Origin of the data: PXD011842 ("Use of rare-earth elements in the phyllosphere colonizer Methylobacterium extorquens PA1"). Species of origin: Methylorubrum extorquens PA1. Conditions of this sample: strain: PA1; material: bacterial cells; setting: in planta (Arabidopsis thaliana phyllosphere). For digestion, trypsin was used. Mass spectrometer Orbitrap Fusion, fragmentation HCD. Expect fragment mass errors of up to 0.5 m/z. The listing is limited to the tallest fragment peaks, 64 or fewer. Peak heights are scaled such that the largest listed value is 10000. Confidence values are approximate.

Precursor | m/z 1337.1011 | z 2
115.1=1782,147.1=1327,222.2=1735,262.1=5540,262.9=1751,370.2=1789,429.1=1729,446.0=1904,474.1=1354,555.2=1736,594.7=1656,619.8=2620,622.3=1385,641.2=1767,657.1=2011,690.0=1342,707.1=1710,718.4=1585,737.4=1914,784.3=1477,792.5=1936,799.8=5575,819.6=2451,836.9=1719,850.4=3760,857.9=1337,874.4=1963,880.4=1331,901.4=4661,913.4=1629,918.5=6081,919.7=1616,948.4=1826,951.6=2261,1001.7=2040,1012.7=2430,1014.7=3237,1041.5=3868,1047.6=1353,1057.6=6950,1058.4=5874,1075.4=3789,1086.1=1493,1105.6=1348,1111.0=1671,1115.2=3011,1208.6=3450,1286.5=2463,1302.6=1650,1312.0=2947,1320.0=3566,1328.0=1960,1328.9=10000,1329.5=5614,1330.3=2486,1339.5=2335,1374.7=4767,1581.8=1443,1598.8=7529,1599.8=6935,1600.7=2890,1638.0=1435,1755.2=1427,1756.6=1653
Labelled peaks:
y2+	262.1
b5-NH3+	429.1
y16++	799.8
b11-H2O+ or y8-NH3+	901.4
y8+	918.5
y8+ 13C	919.7
a12+	948.4
y22++	1057.6
b13+	1075.4
y23++	1086.1
y24-H2O++	1105.6
y26++	1208.6
y12+	1286.5
precursor-H2O++	1328.0
precursor-NH3++	1328.9
y16+	1598.8
y16+ 13C	1599.8
Match: AGEMGGGSGNTGVPGASPAAEGNKNQDSR
Posterior probability: 90%
Not ruled out: none
Elemental formula: C104H169N37O44S | Precursor mass error: +1.2 ppm | Explained intensity: 41% | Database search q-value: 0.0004